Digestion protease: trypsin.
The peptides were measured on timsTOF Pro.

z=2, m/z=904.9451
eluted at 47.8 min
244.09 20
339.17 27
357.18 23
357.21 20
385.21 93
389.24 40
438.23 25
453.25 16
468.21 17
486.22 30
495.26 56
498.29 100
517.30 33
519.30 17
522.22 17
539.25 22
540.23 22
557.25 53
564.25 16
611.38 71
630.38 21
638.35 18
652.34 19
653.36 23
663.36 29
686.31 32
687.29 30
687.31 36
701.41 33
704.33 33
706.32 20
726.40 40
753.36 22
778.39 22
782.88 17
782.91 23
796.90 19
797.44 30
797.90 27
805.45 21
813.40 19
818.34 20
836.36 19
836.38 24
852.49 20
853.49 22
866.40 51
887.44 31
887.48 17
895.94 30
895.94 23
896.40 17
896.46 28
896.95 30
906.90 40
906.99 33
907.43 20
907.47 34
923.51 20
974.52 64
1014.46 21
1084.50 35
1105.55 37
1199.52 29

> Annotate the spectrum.
mz,ion
389.24,y3 +IEK
517.30,y4 +Q
630.38,y5 +L
701.41,y6 +A
887.48,y8 +DA
974.52,y9 +S
1105.55,y10 +M
357.18,b3 +ELN
486.22,b4 +E
557.25,b5 +A
704.33,b6 +F
339.17,b3-H2O
468.21,b4-H2O
539.25,b5-H2O
540.23,b5-NH3
686.31,b6-H2O
687.29,b6-NH3
818.34,b7-NH3
895.94,precursor-H2O^2

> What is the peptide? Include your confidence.
ELNEAFMSDAALQIEK, 0.99
Likely interfering peptide: LAAEIIDAFNEQGGAYK (2+), giving b4 385.21, y5 495.26, b5 498.29, b6 611.38, b7 726.40, b8 797.44, y8 866.40, y10 1084.50